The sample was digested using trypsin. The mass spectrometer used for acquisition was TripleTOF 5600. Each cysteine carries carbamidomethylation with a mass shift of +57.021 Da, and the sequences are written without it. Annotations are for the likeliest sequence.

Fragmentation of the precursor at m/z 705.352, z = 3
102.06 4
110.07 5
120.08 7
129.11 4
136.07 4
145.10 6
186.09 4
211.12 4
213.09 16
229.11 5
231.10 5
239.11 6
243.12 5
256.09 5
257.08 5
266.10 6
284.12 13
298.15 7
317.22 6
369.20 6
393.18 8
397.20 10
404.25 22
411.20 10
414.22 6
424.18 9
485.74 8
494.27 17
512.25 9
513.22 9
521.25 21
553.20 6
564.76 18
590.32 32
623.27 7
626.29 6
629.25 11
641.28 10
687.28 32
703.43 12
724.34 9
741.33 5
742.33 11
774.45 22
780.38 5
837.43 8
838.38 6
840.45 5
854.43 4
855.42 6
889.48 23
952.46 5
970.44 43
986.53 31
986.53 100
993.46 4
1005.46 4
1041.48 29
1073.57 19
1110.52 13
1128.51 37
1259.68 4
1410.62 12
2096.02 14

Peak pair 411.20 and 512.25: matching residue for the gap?
The separation is 101.05, consistent with threonine (T) at residue mass 101.05.

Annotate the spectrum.
317.22  y3
404.25  y4
590.32  y5
703.43  y6
774.45  y7
889.48  y8
986.53  y9
1073.57  y10
411.20  b4
512.25  b5
641.28  b6
742.33  b7
855.42  b8
970.44  b9
1041.48  b10
521.25  b10^2
1128.51  b11
564.76  b11^2
393.18  b4-H2O
623.27  b6-H2O
837.43  b8-H2O
952.46  b9-H2O
1110.52  b11-H2O
145.10  a2
231.10  internal-TE
284.12  internal-PDA
110.07  Imm-H

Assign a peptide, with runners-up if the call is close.
TATHTETLDASPDAIWSAVK [0.99]

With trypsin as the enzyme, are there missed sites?
No, none.

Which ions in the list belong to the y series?
y3, y4, y5, y6, y7, y8, y9 and y10.

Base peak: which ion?
mz=986.53; ion=y9; description=the last 9 residues (PDAIWSAVK), charge 1+

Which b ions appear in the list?
b4, b5, b6, b7, b8, b9, b10 and b11.